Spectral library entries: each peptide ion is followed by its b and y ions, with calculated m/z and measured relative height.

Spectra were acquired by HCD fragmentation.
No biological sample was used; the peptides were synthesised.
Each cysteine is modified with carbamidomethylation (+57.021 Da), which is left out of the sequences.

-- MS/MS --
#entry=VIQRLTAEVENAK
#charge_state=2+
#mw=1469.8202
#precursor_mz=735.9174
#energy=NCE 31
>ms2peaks
• [147.11,66] <y1>
• [213.16,9] <b2>
• [218.15,50] <y2>
• [332.19,57] <y3>
• [341.22,14] <b3>
• [456.27,21] <b8++>
• [461.24,29] <y4>
• [497.32,15] <b4>
• [505.80,18] <b9++>
• [560.30,26] <y5>
• [570.32,12] <b10++>
• [610.40,13] <b5>
• [627.35,15] <b11++>
• [629.84,6] <y11++>
• [662.86,33] <b12++>
• [686.38,8] <y12++>
• [689.35,9] <y6>
• [711.45,15] <b6>
• [760.38,12] <y7>
• [782.49,25] <b7>
• [861.43,24] <y8>
• [911.53,94] <b8>
• [974.52,11] <y9>
• [1010.60,66] <b9>
• [1139.64,100] <b10>
• [1253.68,50] <b11>
• [1258.68,7] <y11>
• [1324.72,50] <b12>

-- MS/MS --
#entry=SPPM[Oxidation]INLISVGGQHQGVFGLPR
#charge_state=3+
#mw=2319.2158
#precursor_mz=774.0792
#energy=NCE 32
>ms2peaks
• [175.12,26] <y1>
• [185.09,30] <b2>
• [272.17,33] <y2>
• [429.18,13] <b4>
• [442.28,19] <y4>
• [505.78,39] <y9++>
• [589.35,39] <y5>
• [598.32,14] <y11++>
• [626.83,46] <y12++>
• [656.31,5] <b6>
• [676.37,30] <y13++>
• [688.41,9] <y6>
• [719.88,100] <y14++>
• [724.37,8] <b14++>
• [745.44,79] <y7>
• [769.39,9] <b7>
• [776.42,84] <y15++>
• [832.97,44] <y16++>
• [873.49,58] <y8>
• [882.48,7] <b8>
• [889.99,63] <y17++>
• [946.53,60] <y18++>
• [1010.55,31] <y9>
• [1020.05,12] <y19++>
• [1068.57,22] <y20++>
• [1068.58,22] <b10>
• [1138.61,9] <y10>
• [1195.63,10] <y11>
• [1252.65,47] <y12>
• [1351.72,10] <y13>
• [1438.76,36] <y14>
• [1551.84,10] <y15>

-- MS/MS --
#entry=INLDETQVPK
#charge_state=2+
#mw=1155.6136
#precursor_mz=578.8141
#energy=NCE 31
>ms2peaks
• [147.11,22] <y1>
• [228.13,100] <b2>
• [244.17,83] <y2>
• [341.22,11] <b3>
• [343.23,10] <y3>
• [465.25,5] <y8++>
• [572.34,19] <y5>
• [686.34,16] <b6>
• [701.38,24] <y6>
• [816.41,56] <y7>
• [929.49,77] <y8>
• [1043.54,32] <y9>

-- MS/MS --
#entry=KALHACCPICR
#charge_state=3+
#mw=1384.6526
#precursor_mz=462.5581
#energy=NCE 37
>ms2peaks
• [175.12,22] <y1>
• [200.14,1] <b2>
• [225.64,8] <b4++>
• [261.16,6] <b5++>
• [273.15,10] <y4++>
• [313.22,3] <b3>
• [335.15,28] <y2>
• [341.18,6] <b6++>
• [353.16,3] <y5++>
• [433.18,1] <y6++>
• [448.23,23] <y3>
• [450.28,11] <b4>
• [469.72,1] <b8++>
• [521.32,5] <b5>
• [526.26,1] <b9++>
• [537.23,19] <y8++>
• [545.29,100] <y4>
• [593.77,2] <y9++>
• [629.29,2] <y10++>
• [681.35,3] <b6>
• [705.32,25] <y5>
• [841.38,1] <b7>
• [865.35,23] <y6>
• [936.38,30] <y7>
• [1073.44,3] <y8>

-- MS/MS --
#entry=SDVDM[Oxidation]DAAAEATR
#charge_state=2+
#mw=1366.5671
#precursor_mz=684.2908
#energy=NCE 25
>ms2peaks
• [175.12,7] <y1>
• [203.07,30] <b2>
• [276.17,22] <y2>
• [302.13,27] <b3>
• [347.20,47] <y3>
• [417.16,24] <b4>
• [476.21,17] <y9++>
• [476.25,38] <y4>
• [533.73,31] <y10++>
• [547.28,95] <y5>
• [564.20,17] <b5>
• [583.26,60] <y11++>
• [618.32,83] <y6>
• [679.22,17] <b6>
• [689.36,51] <y7>
• [750.26,10] <b7>
• [804.38,82] <y8>
• [821.30,18] <b8>
• [892.34,8] <b9>
• [951.42,56] <y9>
• [1021.38,7] <b10>
• [1066.45,100] <y10>
• [1092.42,6] <b11>
• [1165.52,10] <y11>

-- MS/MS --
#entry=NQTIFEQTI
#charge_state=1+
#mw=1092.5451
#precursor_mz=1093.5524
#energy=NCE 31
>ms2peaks
• [132.10,10] <y1>
• [243.11,90] <b2>
• [344.16,100] <b3>
• [361.21,11] <y3>
• [457.24,17] <b4>
• [604.31,8] <b5>
• [733.35,13] <b6>
• [861.41,9] <b7>

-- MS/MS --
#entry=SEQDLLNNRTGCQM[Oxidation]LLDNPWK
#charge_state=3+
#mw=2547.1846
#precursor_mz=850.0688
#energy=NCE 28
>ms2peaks
• [147.11,30] <y1>
• [217.08,55] <b2>
• [333.19,18] <y2>
• [345.14,17] <b3>
• [430.24,49] <y3>
• [460.17,49] <b4>
• [544.29,48] <y4>
• [573.25,24] <b5>
• [659.31,37] <y5>
• [772.40,51] <y6>
• [874.91,23] <y14++>
• [931.94,100] <y15++>
• [988.48,77] <y16++>
• [1045.02,33] <y17++>
• [1070.52,25] <b9>
• [1102.53,68] <y18++>
• [1166.56,25] <y19++>
• [1320.61,16] <y10>

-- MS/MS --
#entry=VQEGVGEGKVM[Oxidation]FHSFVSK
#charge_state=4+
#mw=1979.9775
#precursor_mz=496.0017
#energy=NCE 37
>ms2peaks
• [147.11,50] <y1>
• [228.13,44] <b2>
• [234.14,100] <y2>
• [333.21,22] <y3>
• [352.69,12] <y6++>
• [357.18,4] <b3>
• [426.22,3] <y7++>
• [428.23,12] <y11+++>
• [480.28,18] <y4>
• [490.25,19] <y13+++>
• [499.74,4] <y8++>
• [549.28,12] <y9++>
• [567.31,43] <y5>
• [613.32,6] <y10++>
• [641.83,39] <y11++>
• [704.37,28] <y6>
• [706.36,4] <y12++>
• [734.87,51] <y13++>
• [784.40,5] <y14++>
• [851.44,30] <y7>
• [998.48,20] <y8>
• [1097.54,16] <y9>

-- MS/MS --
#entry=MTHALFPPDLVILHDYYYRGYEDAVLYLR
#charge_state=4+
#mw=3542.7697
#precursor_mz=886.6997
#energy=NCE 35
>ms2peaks
• [175.12,45] <y1>
• [233.10,4] <b2>
• [288.20,6] <y2>
• [370.15,67] <b3>
• [399.70,8] <b7++>
• [425.25,18] <y7++>
• [441.19,73] <b4>
• [505.74,12] <b9++>
• [554.28,55] <b5>
• [562.28,16] <b10++>
• [564.35,8] <y4>
• [611.82,4] <b11++>
• [699.33,29] <y16+++>
• [701.34,62] <b6>
• [734.46,48] <y6>
• [737.03,8] <y17+++>
• [759.39,4] <y12++>
• [774.72,7] <y18+++>
• [840.92,7] <y13++>
• [845.44,9] <y20+++>
• [849.48,10] <y7>
• [916.13,20] <y22+++>
• [922.45,65] <y14++>
• [948.48,100] <y23+++>
• [978.53,5] <y8>
• [979.97,44] <y15++>
• [997.51,9] <y24+++>
• [1010.48,19] <b9>
• [1048.50,76] <y16++>
• [1105.04,55] <y17++>
• [1123.56,14] <b10>
• [1141.59,8] <y9>
• [1161.58,42] <y18++>
• [1198.61,11] <y10>
• [1211.12,20] <y19++>
• [1222.63,8] <b11>
• [1267.66,6] <y20++>
• [1325.17,10] <y21++>
• [1373.70,36] <y22++>
• [1422.22,17] <y23++>